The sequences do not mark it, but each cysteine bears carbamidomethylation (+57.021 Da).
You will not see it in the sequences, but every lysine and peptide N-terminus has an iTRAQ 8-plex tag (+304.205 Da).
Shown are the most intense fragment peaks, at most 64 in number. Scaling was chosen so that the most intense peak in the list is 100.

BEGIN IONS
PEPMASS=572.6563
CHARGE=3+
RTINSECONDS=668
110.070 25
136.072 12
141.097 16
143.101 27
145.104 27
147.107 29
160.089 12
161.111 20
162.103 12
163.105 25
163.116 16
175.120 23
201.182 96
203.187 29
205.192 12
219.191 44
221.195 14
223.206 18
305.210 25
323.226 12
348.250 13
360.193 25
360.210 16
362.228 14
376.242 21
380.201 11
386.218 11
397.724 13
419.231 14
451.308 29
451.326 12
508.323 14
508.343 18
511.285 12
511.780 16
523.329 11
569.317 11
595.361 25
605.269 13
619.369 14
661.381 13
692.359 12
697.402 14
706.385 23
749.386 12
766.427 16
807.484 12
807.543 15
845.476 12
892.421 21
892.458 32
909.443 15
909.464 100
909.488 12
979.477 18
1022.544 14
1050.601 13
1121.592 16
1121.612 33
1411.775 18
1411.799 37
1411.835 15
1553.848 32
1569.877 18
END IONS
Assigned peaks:
451.326 → y1 +K
508.343 → y2 +G
595.361 → y3 +S
807.543 → y5 +IV
376.242 → b1 +A
523.329 → b2 +F
397.724 → b4 2+ +RD
909.464 → b5 +D
1022.544 → b6 +I
511.780 → b6 2+
1121.612 → b7 +V
661.381 → b3-H2O
892.458 → b5-NH3
348.250 → a1
305.210 → whole tag
ID: AFRDDIVSGK
Confidence in the match: 99%
Calculated mass: 1714.9827 Da
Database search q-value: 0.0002
Observed mass: 1714.947 Da

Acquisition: The origin of the sample is Arachis hypogaea. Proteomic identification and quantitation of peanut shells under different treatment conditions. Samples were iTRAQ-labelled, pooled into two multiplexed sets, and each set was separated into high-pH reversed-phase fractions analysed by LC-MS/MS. Protease used: trypsin. Tandem mass spectra were obtained on TripleTOF 5600.